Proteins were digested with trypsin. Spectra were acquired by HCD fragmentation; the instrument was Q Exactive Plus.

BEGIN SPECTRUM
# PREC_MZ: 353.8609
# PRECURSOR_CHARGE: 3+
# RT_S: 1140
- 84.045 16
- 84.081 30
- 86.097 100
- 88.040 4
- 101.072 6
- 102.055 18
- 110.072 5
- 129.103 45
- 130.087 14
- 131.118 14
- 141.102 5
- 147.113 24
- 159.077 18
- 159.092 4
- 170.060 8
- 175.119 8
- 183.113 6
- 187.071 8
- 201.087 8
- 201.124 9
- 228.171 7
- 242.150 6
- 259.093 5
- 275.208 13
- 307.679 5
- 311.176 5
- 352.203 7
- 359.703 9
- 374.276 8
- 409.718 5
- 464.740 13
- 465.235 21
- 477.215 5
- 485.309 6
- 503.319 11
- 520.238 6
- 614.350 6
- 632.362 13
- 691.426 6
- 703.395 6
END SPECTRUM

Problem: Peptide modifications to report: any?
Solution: None to report.

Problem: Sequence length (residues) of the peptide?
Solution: It has 9 residues.

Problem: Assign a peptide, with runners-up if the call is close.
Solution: LQDAEEVKK
Certainty: 99%

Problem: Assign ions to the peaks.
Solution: immonium E-H2O at 84.045, immonium K-NH3 at 84.081, immonium L/I at 86.097, immonium D at 88.040, immonium Q at 101.072, immonium E at 102.055, y1-H2O+ at 129.103, y1-NH3+ at 130.087, y1+ at 147.113, internal DA-CO at 159.077, internal DA at 187.071, internal AE at 201.087, internal VK at 228.171, b2+ at 242.150, internal EE at 259.093, y2+ at 275.208, y5-H2O++ at 307.679, y6++ at 352.203, y3+ at 374.276, y7++ at 409.718, y8-H2O++ at 464.740, y8-NH3++ at 465.235, y4-H2O+ at 485.309, y4+ at 503.319, y5-H2O+ at 614.350, y5+ at 632.362, y6+ at 703.395

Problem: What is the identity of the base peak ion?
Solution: The peak at m/z 86.097 is the ion immonium L/I, which here means the immonium ion of leucine or isoleucine.

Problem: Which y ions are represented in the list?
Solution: y1, y2, y3, y4, y5, y6 and y7.

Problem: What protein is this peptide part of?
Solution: Kinesin heavy chain isoform 5C (Kif5c, P28738), residues 692 to 700; number of other genes with the same peptide: 2.